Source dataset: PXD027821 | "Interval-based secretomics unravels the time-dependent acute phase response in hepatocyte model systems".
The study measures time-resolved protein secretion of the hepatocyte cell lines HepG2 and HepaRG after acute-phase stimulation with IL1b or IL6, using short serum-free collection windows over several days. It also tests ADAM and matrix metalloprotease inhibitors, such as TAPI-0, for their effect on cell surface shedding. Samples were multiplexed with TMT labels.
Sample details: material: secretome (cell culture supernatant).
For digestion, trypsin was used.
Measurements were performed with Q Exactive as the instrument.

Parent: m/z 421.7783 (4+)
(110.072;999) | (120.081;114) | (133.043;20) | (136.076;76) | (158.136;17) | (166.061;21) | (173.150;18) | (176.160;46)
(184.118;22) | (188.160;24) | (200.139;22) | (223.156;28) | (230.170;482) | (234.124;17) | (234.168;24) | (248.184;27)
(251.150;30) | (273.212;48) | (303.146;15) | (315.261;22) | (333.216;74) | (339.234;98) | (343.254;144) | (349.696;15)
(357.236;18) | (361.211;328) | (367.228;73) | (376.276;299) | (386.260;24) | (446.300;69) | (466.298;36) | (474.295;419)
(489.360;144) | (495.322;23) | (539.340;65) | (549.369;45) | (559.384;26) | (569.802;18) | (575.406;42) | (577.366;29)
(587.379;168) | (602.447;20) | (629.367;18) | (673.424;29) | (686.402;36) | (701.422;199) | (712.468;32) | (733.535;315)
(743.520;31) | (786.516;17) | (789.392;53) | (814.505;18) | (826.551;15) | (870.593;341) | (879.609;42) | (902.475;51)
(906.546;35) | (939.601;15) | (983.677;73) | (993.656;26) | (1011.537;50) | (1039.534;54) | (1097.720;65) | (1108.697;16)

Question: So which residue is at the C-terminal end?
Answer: Lysine [K].

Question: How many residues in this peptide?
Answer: The peptide has 8 residues.

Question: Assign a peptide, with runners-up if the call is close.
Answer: (+229.16)-MLLNLHK(+229.16)K(+229.16)
Confidence: 99%
Next best: none

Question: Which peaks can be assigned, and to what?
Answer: 110.072 [imm. H] | 223.156 [int LH-CO] | 230.170 [whole tag] | 251.150 [int LH] | 333.216 [a1] | 361.211 [b1] | 376.276 [y1] | 446.300 [a2] | 474.295 [b2] | 495.322 [int HK(+229.16)] | 549.369 [y5²⁺] | 559.384 [a3] | 587.379 [b3] | 673.424 [a4] | 701.422 [b4] | 733.535 [y2] | 786.516 [a5] | 814.505 [b5] | 870.593 [y3] | 983.677 [y4] | 1097.720 [y5]

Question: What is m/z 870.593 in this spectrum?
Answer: m/z 870.593 corresponds to y3, i.e. the last 3 residues (HKK), charge 1+.

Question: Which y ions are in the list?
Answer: y1, y2, y3, y4 and y5.